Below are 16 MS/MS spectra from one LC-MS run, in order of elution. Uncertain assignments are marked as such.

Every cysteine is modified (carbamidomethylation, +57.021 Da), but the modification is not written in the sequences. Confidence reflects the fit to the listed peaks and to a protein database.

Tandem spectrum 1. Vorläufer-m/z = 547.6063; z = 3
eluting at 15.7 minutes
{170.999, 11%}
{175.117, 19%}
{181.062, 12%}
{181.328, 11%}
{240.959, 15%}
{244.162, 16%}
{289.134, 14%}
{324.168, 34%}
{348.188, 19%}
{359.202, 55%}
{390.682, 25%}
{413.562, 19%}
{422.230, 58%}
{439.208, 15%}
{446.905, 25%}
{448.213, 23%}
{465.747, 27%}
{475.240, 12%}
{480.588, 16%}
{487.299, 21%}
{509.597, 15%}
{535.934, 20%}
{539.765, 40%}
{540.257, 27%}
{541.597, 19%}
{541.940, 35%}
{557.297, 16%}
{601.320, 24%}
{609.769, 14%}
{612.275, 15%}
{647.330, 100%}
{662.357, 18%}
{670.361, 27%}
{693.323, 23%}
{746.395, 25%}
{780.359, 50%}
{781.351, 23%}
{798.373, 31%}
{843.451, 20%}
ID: NSTHATVSPVCKPSR
Probability: 99%
Close rivals: none
Matched intensity: 72% | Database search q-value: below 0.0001
What each peak is: 647.330 = y5, 422.230 = y7++, 359.202 = y3, 780.359 = b8-H2O, 541.940 = precursor-NH3+++, 324.168 = y5++, 798.373 = b8, 465.747 = y8++, 446.905 = y12+++, 746.395 = y6, 390.682 = b8-H2O++, 601.320 = y11++, 781.351 = b8-NH3, 693.323 = b7-H2O, 448.213 = b9++, 487.299 = y4, 843.451 = y7, 175.117 = y1, 480.588 = y13+++, 557.297 = y10-NH3++, 439.208 = b9-H2O++, 612.275 = b6, 509.597 = y14+++, 289.134 = int(CK)

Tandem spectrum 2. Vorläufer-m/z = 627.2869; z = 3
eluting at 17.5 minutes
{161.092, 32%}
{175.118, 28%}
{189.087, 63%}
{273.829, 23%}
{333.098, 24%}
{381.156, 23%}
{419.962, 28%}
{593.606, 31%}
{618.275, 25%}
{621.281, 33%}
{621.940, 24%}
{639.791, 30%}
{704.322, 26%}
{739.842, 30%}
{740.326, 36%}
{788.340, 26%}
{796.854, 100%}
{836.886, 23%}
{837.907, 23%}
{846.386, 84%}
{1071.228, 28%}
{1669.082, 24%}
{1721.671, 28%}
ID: TSVNAEKTDEEEKEDR
Probability: 90%
Close rivals: none
Matched intensity: 61% | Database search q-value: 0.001
What each peak is: 796.854 = y13++, 846.386 = y14++, 189.087 = b2, 621.281 = precursor-H2O+++, 161.092 = a2, 593.606 = y15+++, 639.791 = y10++, 739.842 = y12++, 175.118 = y1, 704.322 = y11++, 788.340 = y6-NH3

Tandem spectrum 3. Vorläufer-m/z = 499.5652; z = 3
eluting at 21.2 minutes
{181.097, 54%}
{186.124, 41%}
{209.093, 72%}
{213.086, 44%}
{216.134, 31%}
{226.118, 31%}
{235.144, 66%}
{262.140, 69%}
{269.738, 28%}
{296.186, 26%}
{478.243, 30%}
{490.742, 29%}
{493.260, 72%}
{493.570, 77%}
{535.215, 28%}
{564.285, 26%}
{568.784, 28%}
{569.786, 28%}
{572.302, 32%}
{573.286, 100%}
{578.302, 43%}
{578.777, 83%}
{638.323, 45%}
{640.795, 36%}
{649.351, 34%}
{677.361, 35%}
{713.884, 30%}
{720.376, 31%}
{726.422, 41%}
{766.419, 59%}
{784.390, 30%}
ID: QPDPDENKPVDDK
Probability: 90%
Close rivals: none
Matched intensity: 33% | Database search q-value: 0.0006
What each peak is: 573.286 = y5, 578.777 = y10++, 493.570 = precursor-H2O+++, 209.093 = b2-NH3, 262.140 = y2, 226.118 = b2, 535.215 = b5-H2O

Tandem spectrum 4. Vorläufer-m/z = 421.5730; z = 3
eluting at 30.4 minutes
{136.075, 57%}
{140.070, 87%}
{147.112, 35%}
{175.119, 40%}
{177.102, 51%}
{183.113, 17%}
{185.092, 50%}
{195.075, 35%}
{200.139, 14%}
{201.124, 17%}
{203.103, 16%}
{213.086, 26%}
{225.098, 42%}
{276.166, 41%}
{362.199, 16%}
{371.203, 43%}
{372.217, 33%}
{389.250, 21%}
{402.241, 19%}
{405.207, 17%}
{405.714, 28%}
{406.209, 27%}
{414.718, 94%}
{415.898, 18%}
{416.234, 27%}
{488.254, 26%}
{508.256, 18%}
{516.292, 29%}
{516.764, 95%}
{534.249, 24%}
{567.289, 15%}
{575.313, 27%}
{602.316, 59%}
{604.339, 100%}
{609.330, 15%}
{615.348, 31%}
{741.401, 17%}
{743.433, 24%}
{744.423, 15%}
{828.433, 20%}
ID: IKYDPIKEEK
Probability: 90%
Close rivals: none
Matched intensity: 17% | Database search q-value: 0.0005
What each peak is: 136.075 = imm(Y), 147.112 = y1, 372.217 = y6++, 416.234 = precursor-NH3+++ isotope, 575.313 = y9++, 743.433 = y6, 415.898 = precursor-NH3+++, 203.103 = y3++
Probable co-eluting peptide: ETGFSHSQITR [z=3] - 175.119 = y1, 276.166 = y2, 389.250 = y3, 604.339 = y5, 741.401 = y6, 828.433 = y7

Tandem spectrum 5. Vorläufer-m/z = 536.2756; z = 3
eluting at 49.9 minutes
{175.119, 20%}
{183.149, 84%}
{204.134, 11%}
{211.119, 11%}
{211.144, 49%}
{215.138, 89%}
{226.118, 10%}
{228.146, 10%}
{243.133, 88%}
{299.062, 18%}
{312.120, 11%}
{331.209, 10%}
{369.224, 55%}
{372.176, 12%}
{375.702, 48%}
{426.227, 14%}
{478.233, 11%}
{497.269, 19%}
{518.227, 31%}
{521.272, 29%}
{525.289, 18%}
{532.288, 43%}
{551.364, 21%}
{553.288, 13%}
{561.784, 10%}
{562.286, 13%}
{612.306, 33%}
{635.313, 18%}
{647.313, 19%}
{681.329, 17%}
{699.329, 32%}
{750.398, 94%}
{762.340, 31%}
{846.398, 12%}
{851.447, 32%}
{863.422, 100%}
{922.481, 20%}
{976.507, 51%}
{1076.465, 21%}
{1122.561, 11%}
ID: LELEEAATPQGHGVR
Probability: 99%
Close rivals: none
Matched intensity: 41% | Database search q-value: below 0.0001
What each peak is: 750.398 = y7, 215.138 = a2, 243.133 = b2, 375.702 = y7++, 851.447 = y8, 922.481 = y9, 175.119 = y1, 497.269 = y10++, 525.289 = y5, 426.227 = y8++, 562.286 = y11++ isotope, 372.176 = int(ELE), 1122.561 = y11, 561.784 = y11++, 331.209 = y3, 226.118 = int(PQ)

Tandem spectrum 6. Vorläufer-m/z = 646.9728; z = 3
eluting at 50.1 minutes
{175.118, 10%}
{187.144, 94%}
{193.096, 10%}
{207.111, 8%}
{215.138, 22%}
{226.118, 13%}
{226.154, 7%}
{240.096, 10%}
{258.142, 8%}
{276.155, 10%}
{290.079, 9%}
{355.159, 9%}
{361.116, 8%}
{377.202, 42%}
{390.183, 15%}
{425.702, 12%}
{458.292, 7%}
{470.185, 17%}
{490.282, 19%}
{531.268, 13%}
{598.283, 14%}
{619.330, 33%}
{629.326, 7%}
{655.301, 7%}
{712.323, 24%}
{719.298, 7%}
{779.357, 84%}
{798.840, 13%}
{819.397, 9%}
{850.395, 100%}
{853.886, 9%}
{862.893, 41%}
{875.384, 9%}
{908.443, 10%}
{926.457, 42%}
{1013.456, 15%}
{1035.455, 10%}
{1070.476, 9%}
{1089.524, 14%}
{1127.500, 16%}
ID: TIKPQEDGGYACEITEK
Probability: 99%
Close rivals: none
Matched intensity: 82% | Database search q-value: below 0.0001
What each peak is: 850.395 = y7, 187.144 = a2, 779.357 = y6, 926.457 = b9, 377.202 = y3, 862.893 = y15++, 619.330 = y5, 215.138 = b2, 490.282 = y4, 470.185 = int(PQED), 1127.500 = y10, 1013.456 = y8, 390.183 = y6++, 1089.524 = b10, 798.840 = y14++, 226.118 = int(PQ), 425.702 = y7++, 908.443 = b9-H2O, 276.155 = y2, 290.079 = int(CE), 355.159 = int(PQE), 853.886 = y15-H2O++, 1070.476 = y9, 361.116 = int(ACE), 258.142 = y2-H2O, 226.154 = int(KP)

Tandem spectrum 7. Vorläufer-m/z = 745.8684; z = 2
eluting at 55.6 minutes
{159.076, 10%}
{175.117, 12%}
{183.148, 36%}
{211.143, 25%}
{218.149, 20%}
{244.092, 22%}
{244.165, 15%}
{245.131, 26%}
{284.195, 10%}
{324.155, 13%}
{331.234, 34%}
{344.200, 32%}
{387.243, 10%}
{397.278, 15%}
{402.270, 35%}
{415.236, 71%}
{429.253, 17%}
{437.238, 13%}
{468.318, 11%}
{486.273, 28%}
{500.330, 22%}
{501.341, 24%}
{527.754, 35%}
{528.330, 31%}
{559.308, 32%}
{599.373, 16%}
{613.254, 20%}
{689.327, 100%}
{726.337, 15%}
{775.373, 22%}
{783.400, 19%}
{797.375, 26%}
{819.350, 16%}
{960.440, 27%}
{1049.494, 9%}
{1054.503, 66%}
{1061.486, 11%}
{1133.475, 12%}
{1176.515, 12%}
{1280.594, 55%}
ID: LPPEPPADDPESVK
Probability: 90%
Close rivals: none
Matched intensity: 37% | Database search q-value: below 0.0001
What each peak is: 689.327 = y13++, 1054.503 = y10, 1280.594 = y12, 183.148 = a2, 527.754 = y10++, 559.308 = y5, 211.143 = b2, 324.155 = int(PPE), 437.238 = b4

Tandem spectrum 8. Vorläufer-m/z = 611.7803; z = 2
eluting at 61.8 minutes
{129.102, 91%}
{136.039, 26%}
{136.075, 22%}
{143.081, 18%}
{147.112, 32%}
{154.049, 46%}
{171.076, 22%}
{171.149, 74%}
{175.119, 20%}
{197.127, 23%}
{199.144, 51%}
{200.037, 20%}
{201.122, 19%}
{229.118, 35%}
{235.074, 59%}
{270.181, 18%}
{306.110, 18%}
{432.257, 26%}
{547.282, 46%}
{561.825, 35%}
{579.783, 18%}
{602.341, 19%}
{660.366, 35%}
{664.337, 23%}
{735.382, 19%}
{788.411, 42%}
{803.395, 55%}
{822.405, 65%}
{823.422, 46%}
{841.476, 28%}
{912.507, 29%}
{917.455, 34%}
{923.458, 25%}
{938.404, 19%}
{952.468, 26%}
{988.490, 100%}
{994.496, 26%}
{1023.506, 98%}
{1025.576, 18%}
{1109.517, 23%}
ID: SM(ox)AEDAVDAAVK
Probability: 90%
Close rivals: none
Matched intensity: 30% | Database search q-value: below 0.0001
What each peak is: 988.490 = y10, 129.102 = y1-H2O, 235.074 = b2, 788.411 = y8, 917.455 = y9, 147.112 = y1, 171.076 = b2-CH4SO, 602.341 = y6, 579.783 = precursor-CH4SO++, 306.110 = b3
Probable co-eluting peptide: IDATSASMLASR [z=2] - 175.119 = y1, 229.118 = b2, 664.337 = y6, 735.382 = y7, 822.405 = y8, 923.458 = y9, 994.496 = y10, 1109.517 = y11

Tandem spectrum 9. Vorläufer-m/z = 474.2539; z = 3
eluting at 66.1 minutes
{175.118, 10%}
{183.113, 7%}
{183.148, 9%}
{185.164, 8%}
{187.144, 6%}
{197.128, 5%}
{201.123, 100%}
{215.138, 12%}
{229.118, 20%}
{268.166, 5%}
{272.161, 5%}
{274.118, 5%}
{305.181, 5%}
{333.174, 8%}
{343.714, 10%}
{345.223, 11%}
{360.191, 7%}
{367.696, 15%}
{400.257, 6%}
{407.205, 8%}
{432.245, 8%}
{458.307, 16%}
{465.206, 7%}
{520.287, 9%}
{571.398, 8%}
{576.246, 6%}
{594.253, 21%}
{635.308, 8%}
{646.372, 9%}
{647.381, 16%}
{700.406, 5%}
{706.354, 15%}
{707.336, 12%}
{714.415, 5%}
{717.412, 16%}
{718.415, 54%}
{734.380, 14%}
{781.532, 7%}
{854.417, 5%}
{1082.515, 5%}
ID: NEDGHSPLLLAVR
Probability: 90%
Close rivals: none
Matched intensity: 10% | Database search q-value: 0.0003
What each peak is: 458.307 = y4, 345.223 = y3, 175.118 = y1, 571.398 = y5, 781.532 = y7
Probable co-eluting peptide: DIATIVADK [z=2] - 229.118 = b2, 333.174 = y3, 432.245 = y4, 646.372 = y6, 717.412 = y7

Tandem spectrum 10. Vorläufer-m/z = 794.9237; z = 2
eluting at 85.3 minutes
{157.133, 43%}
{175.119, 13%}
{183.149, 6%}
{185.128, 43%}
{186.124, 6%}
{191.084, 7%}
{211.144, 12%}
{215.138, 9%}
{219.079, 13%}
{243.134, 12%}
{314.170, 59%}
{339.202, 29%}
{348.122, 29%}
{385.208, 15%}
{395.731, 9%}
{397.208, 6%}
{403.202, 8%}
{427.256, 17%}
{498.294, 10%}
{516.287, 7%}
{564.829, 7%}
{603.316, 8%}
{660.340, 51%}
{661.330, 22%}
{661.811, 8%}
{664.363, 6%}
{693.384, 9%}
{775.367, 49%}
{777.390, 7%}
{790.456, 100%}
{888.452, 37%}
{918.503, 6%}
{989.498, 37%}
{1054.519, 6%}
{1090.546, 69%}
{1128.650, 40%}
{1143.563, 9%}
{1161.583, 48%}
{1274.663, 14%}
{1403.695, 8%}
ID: SMEIPLQPPPPVQR
Probability: 95%
Close rivals: none
Matched intensity: 27% | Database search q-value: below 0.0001
What each peak is: 790.456 = y7, 1128.650 = y10, 339.202 = int(PLQ), 348.122 = b3, 219.079 = b2, 175.119 = y1, 395.731 = y7++, 191.084 = a2, 564.829 = y10++
Probable co-eluting peptide: AIELATTLDGSLNNR [z=2] - 185.128 = b2, 314.170 = b3, 403.202 = y3, 427.256 = b4, 498.294 = b5, 516.287 = y4, 603.316 = y5, 660.340 = y6, 775.367 = y7, 888.452 = y8, 989.498 = y9, 1090.546 = y10, 1161.583 = y11, 1274.663 = y12

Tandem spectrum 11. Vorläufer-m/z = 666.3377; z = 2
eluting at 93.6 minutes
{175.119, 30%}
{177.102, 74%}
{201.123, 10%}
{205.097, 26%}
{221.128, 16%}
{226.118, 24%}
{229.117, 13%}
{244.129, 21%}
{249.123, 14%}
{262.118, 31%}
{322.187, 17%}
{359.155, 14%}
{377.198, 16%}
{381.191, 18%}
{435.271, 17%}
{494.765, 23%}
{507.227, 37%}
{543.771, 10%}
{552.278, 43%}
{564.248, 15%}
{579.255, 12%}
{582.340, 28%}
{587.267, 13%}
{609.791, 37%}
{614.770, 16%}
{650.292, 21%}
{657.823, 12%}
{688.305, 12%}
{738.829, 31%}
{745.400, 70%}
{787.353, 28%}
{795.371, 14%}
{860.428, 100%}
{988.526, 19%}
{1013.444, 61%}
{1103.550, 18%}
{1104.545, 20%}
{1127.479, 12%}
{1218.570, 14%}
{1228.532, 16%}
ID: EVDKEPMTLNR
Probability: 90%
Close rivals: none
Matched intensity: 28% | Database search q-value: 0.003
What each peak is: 860.428 = y7, 552.278 = y9++, 175.119 = y1, 494.765 = y8++, 1104.545 = y9 isotope, 988.526 = y8, 1103.550 = y9, 229.117 = b2, 657.823 = precursor-NH3++, 201.123 = a2
Probable co-eluting peptide: GFGFITFTNPEHASDAMR [z=3] - 205.097 = b2, 262.118 = b3, 377.198 = y3, 579.255 = y5, 650.292 = y6, 787.353 = y7, 1013.444 = y9, 1228.532 = y11

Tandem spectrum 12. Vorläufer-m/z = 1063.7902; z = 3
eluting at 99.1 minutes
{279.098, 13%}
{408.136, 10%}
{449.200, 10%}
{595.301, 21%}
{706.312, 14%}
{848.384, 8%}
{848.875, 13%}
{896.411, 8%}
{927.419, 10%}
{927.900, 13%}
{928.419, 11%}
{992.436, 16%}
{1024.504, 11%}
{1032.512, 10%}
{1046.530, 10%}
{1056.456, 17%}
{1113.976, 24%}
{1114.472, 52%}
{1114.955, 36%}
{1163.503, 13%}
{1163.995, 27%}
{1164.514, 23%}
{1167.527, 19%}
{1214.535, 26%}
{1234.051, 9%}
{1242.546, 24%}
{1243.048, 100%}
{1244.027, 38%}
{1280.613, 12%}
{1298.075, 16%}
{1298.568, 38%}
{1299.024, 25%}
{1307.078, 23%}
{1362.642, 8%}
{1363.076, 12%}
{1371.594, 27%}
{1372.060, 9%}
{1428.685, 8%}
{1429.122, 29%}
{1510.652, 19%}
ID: AVYDEQGTVDEESAGLDQDRDWDAYWR
Probability: 90%
Close rivals: none
Matched intensity: 37% | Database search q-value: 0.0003
What each peak is: 1114.472 = y18++ isotope, 1298.568 = y22-NH3++ isotope, 1163.995 = y19++ isotope, 1242.546 = y21++, 1113.976 = y18++, 595.301 = y4, 1167.527 = y8, 1056.456 = y17++, 1298.075 = y22-NH3++, 706.312 = b6, 1163.503 = y19++, 449.200 = b4, 927.419 = y15++, 896.411 = y6, 848.384 = y13++

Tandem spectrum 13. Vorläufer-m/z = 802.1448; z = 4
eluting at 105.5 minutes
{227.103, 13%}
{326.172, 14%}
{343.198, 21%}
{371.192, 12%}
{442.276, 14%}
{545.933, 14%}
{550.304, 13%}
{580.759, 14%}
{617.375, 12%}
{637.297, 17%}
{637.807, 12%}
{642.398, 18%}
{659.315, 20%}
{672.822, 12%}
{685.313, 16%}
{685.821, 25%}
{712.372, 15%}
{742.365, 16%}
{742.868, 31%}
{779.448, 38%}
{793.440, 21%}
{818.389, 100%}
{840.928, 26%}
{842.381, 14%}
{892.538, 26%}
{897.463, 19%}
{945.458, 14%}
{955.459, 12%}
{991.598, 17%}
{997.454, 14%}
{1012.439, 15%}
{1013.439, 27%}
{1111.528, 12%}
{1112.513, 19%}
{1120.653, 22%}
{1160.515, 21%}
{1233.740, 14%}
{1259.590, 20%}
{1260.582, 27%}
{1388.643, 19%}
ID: SPEEGAETPVYLALLPPDAEGPHGQFVQEK
Probability: 60%
Close rivals: something unlisted, probability 40%
What each peak is: 818.389 = y15++, 1160.515 = b11, 997.454 = b10, 545.933 = y15+++, 955.459 = y8-NH3

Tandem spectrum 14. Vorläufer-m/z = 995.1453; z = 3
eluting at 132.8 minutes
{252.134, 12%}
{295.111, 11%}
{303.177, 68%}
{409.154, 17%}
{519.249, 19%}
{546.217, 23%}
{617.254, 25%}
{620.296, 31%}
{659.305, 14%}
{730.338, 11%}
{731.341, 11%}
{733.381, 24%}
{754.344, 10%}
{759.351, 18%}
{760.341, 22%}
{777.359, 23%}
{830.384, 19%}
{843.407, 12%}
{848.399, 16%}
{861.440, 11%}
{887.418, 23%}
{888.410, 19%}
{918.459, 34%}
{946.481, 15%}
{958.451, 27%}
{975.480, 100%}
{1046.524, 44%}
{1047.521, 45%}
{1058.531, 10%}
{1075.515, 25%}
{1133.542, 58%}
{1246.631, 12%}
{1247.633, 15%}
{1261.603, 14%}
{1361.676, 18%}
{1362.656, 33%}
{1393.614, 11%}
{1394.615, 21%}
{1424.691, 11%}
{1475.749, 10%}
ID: EIELENDLQSLQFYSVENGDCLLVR
Probability: 60%
Close rivals: something unlisted, probability 40%
What each peak is: 1362.656 = y23-NH3++, 1075.515 = y9, 946.481 = y8, 1261.603 = y11, 1424.691 = y12
Probable co-eluting peptide: YMNPATVAPDAFDIIDLSAGGQLTTDQR [z=3] - 295.111 = b2, 303.177 = y2, 409.154 = b3, 519.249 = y4, 620.296 = y5, 733.381 = y6, 777.359 = b7, 848.399 = b8, 861.440 = y7, 918.459 = y8, 975.480 = y9, 1046.524 = y10, 1246.631 = y12, 1393.614 = b13

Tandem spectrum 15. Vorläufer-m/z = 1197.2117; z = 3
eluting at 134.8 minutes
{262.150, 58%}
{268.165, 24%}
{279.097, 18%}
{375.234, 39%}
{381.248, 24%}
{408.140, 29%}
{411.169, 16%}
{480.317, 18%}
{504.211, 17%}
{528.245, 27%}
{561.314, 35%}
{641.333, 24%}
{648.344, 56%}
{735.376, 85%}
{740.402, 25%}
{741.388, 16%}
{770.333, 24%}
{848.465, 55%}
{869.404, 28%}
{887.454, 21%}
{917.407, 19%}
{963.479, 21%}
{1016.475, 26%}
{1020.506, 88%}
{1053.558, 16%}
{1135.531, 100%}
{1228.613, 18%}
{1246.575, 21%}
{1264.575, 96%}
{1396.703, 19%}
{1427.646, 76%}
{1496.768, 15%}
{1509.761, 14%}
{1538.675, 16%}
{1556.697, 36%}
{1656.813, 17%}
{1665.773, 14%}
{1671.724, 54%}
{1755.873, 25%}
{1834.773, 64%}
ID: EMPAVLVFKDDTYFVYDEYEDGDLSSWISR
Probability: 99%
Close rivals: none
Matched intensity: 87% | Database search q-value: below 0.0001
What each peak is: 1135.531 = y10, 1264.575 = y11, 1020.506 = y9, 735.376 = y6, 1427.646 = y12, 1834.773 = y15, 262.150 = y2, 648.344 = y5, 848.465 = y7, 1671.724 = y14, 375.234 = y3, 1556.697 = y13, 561.314 = y4, 408.140 = int(YDE), 528.245 = b5, 740.402 = b7, 1755.873 = b15, 381.248 = int(PAVL), 770.333 = y13-NH3++, 268.165 = int(PAV), 641.333 = b6, 963.479 = y8, 887.454 = b8, 1246.575 = y11-H2O, 480.317 = int(PAVLV), 1228.613 = b11-NH3, 279.097 = int(YD), 1656.813 = b14, 1538.675 = y13-H2O, 411.169 = b4-H2O

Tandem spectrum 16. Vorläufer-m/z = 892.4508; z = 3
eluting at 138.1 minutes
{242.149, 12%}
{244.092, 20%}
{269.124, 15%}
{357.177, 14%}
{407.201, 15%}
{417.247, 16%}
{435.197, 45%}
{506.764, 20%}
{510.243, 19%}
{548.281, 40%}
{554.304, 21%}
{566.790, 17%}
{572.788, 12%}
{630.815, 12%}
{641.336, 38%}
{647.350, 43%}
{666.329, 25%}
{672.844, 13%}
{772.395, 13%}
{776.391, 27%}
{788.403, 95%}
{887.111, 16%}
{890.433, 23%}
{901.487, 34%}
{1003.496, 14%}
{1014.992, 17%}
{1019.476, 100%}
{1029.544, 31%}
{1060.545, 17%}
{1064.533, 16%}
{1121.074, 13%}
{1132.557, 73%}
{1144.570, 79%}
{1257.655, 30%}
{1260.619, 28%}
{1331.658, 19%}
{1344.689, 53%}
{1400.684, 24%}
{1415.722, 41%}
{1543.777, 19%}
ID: (pyro)-QSVHLVENEIQASIDQIFSHLER
Probability: 99%
Close rivals: none
Matched intensity: 93% | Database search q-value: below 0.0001
What each peak is: 1019.476 = b9, 788.403 = y6, 1144.570 = y9, 1132.557 = b10, 1344.689 = y11, 435.197 = b4, 647.350 = b6, 1415.722 = y12, 548.281 = b5, 641.336 = y5, 901.487 = y7, 1029.544 = y8, 1257.655 = y10, 1260.619 = b11, 776.391 = b7, 666.329 = b12++, 1400.684 = b13-H2O, 890.433 = b8, 554.304 = y4, 244.092 = int(EN), 506.764 = y8-NH3++, 510.243 = b9++, 1331.658 = b12, 1543.777 = y13, 1014.992 = y17++, 1064.533 = y18++, 417.247 = y3, 407.201 = a4, 357.177 = int(NEI), 672.844 = y11++, 772.395 = y13++, 1121.074 = y19++, 630.815 = b11++, 242.149 = int(IQ), 572.788 = y9++

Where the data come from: The sample was taken from Cricetulus griseus. The study asks how lowering culture temperature changes the proteome of a monoclonal antibody-producing CHO-K1 cell line. Shake-flask cultures were grown at 37 °C, and after 48 h some flasks were shifted to 31 °C while the others stayed at 37 °C. Cells were sampled for label-free LC-MS/MS proteomics. Proteins were subjected to digestion with trypsin. Acquisition: HCD on Orbitrap Eclipse.